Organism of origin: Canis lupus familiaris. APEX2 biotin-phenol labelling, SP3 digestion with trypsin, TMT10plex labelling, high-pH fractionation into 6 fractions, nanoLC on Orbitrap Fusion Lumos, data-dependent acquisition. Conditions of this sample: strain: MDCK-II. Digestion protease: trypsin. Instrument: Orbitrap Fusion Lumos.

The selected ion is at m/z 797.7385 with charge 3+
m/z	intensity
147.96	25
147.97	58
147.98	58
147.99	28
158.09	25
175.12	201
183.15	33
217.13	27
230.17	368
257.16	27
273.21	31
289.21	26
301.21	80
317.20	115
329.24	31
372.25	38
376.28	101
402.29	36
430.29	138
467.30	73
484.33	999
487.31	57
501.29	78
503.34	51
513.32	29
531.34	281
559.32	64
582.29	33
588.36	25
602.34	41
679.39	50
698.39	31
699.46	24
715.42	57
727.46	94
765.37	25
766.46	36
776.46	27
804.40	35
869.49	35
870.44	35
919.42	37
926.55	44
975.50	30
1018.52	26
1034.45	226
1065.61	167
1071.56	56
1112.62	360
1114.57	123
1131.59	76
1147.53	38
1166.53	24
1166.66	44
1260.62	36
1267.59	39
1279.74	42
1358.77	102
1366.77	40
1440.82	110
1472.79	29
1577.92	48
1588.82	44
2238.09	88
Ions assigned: {"158.09": "y1-NH3+", "175.12": "y1+", "230.17": "whole tag", "273.21": "a1+", "301.21": "b1+", "372.25": "b2+", "501.29": "b3+", "559.32": "y5+", "602.34": "b4+", "679.39": "y12++", "698.39": "y6-NH3+", "715.42": "y6+", "804.40": "b6+", "870.44": "y8-NH3+", "919.42": "b7+", "1034.45": "b8+", "1114.57": "y10-NH3+", "1131.59": "y10+", "1147.53": "b9+", "1260.62": "b10+", "1472.79": "y13+"}
Putative IDs: {"(tmt)-AAETSDDDLIPFGDRPTVSR": "almost certain"}
Molecular formula: C99[13C]4H164N27[15N]O37
Calculated mass: 2390.1917 Da
Mass error: +0.8 ppm
Matched intensity: 31%
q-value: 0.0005
Neutral mass: 2390.194 Da